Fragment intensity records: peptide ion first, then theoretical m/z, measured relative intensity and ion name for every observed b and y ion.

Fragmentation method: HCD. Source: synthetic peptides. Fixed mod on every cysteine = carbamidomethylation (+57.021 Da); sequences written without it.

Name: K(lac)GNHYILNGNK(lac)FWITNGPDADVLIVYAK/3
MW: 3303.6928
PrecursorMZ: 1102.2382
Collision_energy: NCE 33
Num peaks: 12
147.113 968 y(1)
218.150 289 y(2)
258.145 261 b(2)
372.188 518 b(3)
381.213 538 y(3)
480.282 582 y(4)
672.310 331 b(5)
692.354 999 b(11)^2
785.394 308 b(6)
898.478 370 b(7)
1356.674 364 b(23)^2
1475.774 659 y(14)

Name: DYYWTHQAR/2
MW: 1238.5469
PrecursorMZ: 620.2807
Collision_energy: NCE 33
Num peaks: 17
175.119 173 y(1)
246.156 92 y(2)
256.140 81 y(4)^2
279.098 466 b(2)
306.664 52 y(5)^2
374.215 159 y(3)
399.704 115 y(6)^2
442.161 117 b(3)
481.236 200 y(7)^2
511.274 425 y(4)
562.767 35 y(8)^2
612.321 999 y(5)
628.240 23 b(4)
729.288 9 b(5)
798.401 927 y(6)
961.464 482 y(7)
994.405 9 b(7)

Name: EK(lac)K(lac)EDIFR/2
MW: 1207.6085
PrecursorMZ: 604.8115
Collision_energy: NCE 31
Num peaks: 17
175.119 421 y(1)
322.187 437 y(2)
330.166 359 b(2)
387.679 2 b(5)^2
435.271 388 y(3)
440.232 160 y(6)^2
444.221 33 b(6)^2
530.282 76 b(3)
540.290 114 y(7)^2
550.298 505 y(4)
659.325 13 b(4)
679.341 787 y(5)
774.352 4 b(5)
879.457 999 y(6)
887.436 3 b(6)
1034.504 8 b(7)
1079.573 21 y(7)

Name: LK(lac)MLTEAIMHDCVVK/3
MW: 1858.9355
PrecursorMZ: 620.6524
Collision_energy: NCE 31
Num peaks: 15
147.113 999 y(1)
173.128 234 y(3)^2
246.181 216 y(2)
310.657 11 y(5)^2
314.207 829 b(2)
394.715 18 b(6)^2
445.248 353 b(3)
505.280 381 y(4)
536.768 40 y(9)^2
558.332 39 b(4)
601.289 25 y(10)^2
620.307 35 y(5)
651.813 43 y(11)^2
788.422 52 b(6)
859.459 37 b(7)

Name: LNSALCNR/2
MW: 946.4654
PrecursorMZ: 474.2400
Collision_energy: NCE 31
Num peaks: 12
175.119 318 y(1)
228.134 458 b(2)
281.642 64 y(4)^2
289.162 125 y(2)
315.166 130 b(3)
417.698 5 y(7)^2
449.193 461 y(3)
562.277 627 y(4)
633.314 340 y(5)
659.318 4 b(6)
720.346 999 y(6)
834.389 402 y(7)

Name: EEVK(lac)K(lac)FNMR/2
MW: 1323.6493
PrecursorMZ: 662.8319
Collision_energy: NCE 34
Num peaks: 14
175.119 232 y(1)
259.092 243 b(2)
306.159 97 y(2)
358.161 22 b(3)
384.197 12 y(5)^2
420.202 240 y(3)
484.255 164 y(6)^2
533.789 56 y(7)^2
558.277 21 b(4)
567.271 696 y(4)
767.387 999 y(5)
967.503 665 y(6)
1066.571 329 y(7)
1195.614 15 y(8)

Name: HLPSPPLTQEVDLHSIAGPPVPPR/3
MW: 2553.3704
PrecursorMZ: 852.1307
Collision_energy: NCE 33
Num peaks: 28
175.119 120 y(1)
251.150 999 b(2)
272.172 27 y(2)
369.224 168 y(3)
435.235 40 b(4)
564.320 42 y(11)^2
565.346 26 y(5)
662.398 99 y(6)
678.375 34 y(13)^2
719.420 131 y(7)
790.457 177 y(8)
826.426 61 b(15)^2
856.460 35 y(16)^2
903.541 94 y(9)
963.526 25 y(18)^2
990.573 221 y(10)
1012.052 68 y(19)^2
1060.579 923 y(20)^2
1104.095 46 y(21)^2
1127.632 172 y(11)
1152.621 239 y(22)^2
1240.716 112 y(12)
1314.669 62 b(12)
1355.743 116 y(13)
1454.811 75 y(14)
1583.854 69 y(15)
1711.913 28 y(16)
1812.960 44 y(17)